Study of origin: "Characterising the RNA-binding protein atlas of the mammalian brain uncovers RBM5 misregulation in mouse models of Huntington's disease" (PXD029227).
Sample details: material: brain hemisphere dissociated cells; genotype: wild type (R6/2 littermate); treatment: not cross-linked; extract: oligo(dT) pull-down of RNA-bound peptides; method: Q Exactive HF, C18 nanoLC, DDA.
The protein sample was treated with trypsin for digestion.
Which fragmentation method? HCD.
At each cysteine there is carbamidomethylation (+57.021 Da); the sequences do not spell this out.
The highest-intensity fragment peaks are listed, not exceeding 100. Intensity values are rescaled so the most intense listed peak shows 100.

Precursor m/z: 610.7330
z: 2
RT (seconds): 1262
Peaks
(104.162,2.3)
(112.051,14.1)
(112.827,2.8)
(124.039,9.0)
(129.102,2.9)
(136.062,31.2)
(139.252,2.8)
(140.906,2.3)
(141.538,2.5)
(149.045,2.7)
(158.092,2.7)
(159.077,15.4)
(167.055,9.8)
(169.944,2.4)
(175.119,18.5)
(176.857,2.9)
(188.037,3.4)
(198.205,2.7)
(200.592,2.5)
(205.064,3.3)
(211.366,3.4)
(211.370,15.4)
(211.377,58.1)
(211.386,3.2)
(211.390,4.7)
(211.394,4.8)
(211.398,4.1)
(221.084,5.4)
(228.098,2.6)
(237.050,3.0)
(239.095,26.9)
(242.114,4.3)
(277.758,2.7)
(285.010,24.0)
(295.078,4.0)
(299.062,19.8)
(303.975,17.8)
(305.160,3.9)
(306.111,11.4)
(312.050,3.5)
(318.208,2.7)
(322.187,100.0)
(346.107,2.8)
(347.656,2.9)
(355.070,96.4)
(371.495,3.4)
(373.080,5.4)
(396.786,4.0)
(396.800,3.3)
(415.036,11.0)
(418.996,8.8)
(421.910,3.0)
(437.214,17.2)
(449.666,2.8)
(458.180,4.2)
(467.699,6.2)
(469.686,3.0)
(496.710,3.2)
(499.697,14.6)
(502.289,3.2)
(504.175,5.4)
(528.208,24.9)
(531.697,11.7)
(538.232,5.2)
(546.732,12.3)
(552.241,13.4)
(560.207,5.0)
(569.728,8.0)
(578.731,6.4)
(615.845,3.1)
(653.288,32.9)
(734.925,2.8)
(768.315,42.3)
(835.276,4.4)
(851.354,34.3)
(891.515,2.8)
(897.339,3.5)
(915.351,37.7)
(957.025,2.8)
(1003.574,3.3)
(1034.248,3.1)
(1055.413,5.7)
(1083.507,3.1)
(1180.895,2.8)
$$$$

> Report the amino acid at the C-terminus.
Arginine, R.

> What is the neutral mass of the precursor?
Computed: 1219.451 Da. Method: (m/z − 1.00728) × 2.

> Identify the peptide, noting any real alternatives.
TGM(+15.99)M(+15.99)DTDDFR
Reliability: near certain

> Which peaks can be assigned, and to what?
158.092 (y1-NH3+) | 159.077 (b2+) | 175.119 (y1+) | 242.114 (b3-CH4SO+) | 305.160 (y2-NH3+) | 306.111 (b3+) | 322.187 (y2+) | 437.214 (y3+) | 449.666 (y7-NH3++) | 458.180 (y7++) | 499.697 (y8-CH4SO++) | 504.175 (b5-CH4SO+) | 528.208 (y9-CH4SO++) | 531.697 (y8++) | 552.241 (y4+) | 560.207 (y9++) | 578.731 (prec-CH4SO++) | 653.288 (y5+) | 768.315 (y6+) | 835.276 (b8-CH4SO+) | 851.354 (y7-CH4SO+) | 897.339 (y7-H2O+) | 915.351 (y7+) | 1055.413 (y9-CH4SO+)

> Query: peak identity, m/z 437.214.
Identity of m/z 437.214: y3+ - the last 3 residues (DFR), charge 1+.

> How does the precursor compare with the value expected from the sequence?
Taking 610.7315 as the calculated m/z, the error equals +2.4 ppm.

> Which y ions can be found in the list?
y1, y2, y3, y4, y5, y6, y7, y8 and y9.

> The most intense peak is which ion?
The peak at m/z 322.187 comes from y2+, that is, the last 2 residues (FR), charge 1+.